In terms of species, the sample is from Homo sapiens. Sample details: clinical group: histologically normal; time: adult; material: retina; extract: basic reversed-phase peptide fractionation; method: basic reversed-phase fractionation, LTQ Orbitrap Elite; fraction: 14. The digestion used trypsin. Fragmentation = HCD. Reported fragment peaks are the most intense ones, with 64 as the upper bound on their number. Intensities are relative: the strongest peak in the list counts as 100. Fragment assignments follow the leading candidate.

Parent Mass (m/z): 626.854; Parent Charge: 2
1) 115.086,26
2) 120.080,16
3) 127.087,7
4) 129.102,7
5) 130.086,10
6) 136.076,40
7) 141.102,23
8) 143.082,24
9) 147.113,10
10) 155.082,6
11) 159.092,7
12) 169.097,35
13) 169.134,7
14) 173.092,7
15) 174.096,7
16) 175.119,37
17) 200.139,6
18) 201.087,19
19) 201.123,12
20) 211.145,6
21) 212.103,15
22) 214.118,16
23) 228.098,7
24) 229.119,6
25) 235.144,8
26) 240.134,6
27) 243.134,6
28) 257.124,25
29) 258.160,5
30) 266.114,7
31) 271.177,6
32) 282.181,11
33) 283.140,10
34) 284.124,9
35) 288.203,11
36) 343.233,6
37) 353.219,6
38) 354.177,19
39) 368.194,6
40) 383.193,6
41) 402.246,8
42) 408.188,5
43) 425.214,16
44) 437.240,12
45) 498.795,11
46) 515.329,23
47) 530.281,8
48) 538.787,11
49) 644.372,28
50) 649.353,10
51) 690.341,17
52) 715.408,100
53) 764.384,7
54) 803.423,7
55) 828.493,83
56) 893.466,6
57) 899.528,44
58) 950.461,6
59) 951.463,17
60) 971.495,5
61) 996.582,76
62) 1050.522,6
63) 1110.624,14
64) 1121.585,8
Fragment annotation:
m/z 175.119: y1 +R
m/z 288.203: y2 +L
m/z 402.246: y3 +N
m/z 515.329: y4 +L
m/z 644.372: y5 +E
m/z 715.408: y6 +A
m/z 828.493: y7 +L
m/z 899.528: y8 +A
m/z 996.582: y9 +P
m/z 498.795: y9++
m/z 1110.624: y10 +N
m/z 143.082: b1 +(carb)-V
m/z 257.124: b2 +N
m/z 354.177: b3 +P
m/z 425.214: b4 +A
m/z 271.177: y2-NH3
m/z 408.188: b4-NH3
m/z 115.086: a1
m/z 141.102: int. PA-CO
m/z 169.097: int. PA
m/z 173.092: int. AE-CO
m/z 201.087: int. AE
m/z 212.103: int. NP
m/z 243.134: int. EL
m/z 282.181: int. PAL
m/z 283.140: int. NPA
m/z 353.219: int. PALA
ID: (carb)-VNPALAELNLR (99%)
Molecular formula: C54H93N17O17
Monoisotopic mass: 1251.6935 Da
Matched intensity: 67%
Cleavages seen: 10 of 10
From protein: Ribonuclease inhibitor (RNH1, P13489)
Residues: 54-64
Organism: Homo sapiens
Precursor neutral mass: 1251.693 Da